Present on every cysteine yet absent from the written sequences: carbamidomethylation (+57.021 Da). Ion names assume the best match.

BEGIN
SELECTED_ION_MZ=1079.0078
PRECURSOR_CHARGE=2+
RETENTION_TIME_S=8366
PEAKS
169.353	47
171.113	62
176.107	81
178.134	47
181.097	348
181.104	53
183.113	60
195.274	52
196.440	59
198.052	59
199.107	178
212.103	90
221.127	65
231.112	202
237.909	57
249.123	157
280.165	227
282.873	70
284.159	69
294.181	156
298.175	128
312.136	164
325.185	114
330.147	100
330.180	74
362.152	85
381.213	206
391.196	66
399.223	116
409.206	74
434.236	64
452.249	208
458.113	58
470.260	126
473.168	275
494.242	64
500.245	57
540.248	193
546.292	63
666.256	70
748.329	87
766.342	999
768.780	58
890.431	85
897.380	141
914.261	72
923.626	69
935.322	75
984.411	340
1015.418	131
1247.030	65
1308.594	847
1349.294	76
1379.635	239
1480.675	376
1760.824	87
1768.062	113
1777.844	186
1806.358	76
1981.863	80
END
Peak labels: y6 = 766.34, y11 = 1308.59, y13 = 1480.68, int(PT-H2O) = 181.10, y8 = 984.41, int(PEMD) = 473.17, y12 = 1379.64, int(PTV-H2O) = 280.17, b2-H2O = 231.11, y4 = 540.25, y16 = 1777.84, int(PT) = 199.11, int(TMP-H2O) = 312.14, b2 = 249.12, y2 = 294.18, y7 = 897.38, int(PTV) = 298.18, int(PTVTA) = 470.26, int(PTVT) = 399.22, int(PNI) = 325.19, int(TMP) = 330.15, int(PN) = 212.10, y6-H2O = 748.33, y16-NH3 = 1760.82, b3-H2O = 362.15, y3 = 409.21, y3-H2O = 391.20, a2 = 221.13, int(PT-CO) = 171.11
Suggested sequence: FTMPTVTAPNISMPEMDFK
Est. probability: 0.99
Mods: none
Chemical formula: C96H149N21O29S3
Monoisotopic mass: 2155.9992 Da
Mass error: +0.8 ppm
Intensity explained: 72%
Bonds covered: 11 of 18
Source protein: AHNAK nucleoprotein (AHNAK, A0A671VWS5)
Protein positions: 1562-1580
Measured neutral mass: 2156.001 Da
Order not fixed by the main ion series: F1-T2, P4-V6, P9-I11, P14-E15, F18-K19

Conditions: Derived from Sparus aurata. Experimental condition: material: skin mucus; treatment: hypoxia. Proteolytic enzyme: trypsin. Recorded on Q Exactive.